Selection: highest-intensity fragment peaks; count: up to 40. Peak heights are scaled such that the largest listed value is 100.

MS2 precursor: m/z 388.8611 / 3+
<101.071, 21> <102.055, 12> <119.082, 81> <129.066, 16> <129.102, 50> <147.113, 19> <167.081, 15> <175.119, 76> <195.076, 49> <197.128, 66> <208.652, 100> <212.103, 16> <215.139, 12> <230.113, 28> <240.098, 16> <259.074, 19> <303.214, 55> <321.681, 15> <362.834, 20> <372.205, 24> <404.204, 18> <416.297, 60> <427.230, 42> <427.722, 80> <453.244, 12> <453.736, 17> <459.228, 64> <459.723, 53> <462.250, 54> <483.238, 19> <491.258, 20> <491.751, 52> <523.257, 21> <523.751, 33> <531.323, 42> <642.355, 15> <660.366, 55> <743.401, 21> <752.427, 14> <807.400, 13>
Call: TQQM(ox)EDLKR
Conf.: 99%
PTMs: oxidation on M4
Elemental formula: C46H81N15O18S
Monoisotopic mass: 1163.5605 Da
Cleavages seen: 7 of 8
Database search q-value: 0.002
Taxon: Homo sapiens
Observed mass: 1163.561 Da
Peptide ends: one end was not made by the enzyme
Residues the ladder does not order: T1-Q2
Ions assigned:
  208.65 y3^2
  175.12 y1
  459.23 y7-H2O^2
  416.30 y3
  660.37 y5
  303.21 y2
  459.72 y7-NH3^2
  531.32 y4
  523.75 y8-NH3^2
  230.11 b2
  372.21 y6-CH4SO^2
  101.07 Imm-Q
  743.40 y6-CH4SO
  523.26 y8-H2O^2
  404.20 y6^2
  212.10 b2-H2O
  321.68 y5-H2O^2
  642.36 y5-H2O
  807.40 y6
  102.06 Imm-E

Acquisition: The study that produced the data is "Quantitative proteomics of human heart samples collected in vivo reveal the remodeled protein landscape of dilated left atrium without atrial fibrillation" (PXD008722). Material from Homo sapiens was analysed. Conditions of this sample: material: right atrium biopsy; clinical group: mitral valve regurgitation; fraction: 12. The digesting enzyme was trypsin. For these measurements the instrument was Q Exactive and fragmentation was done by HCD.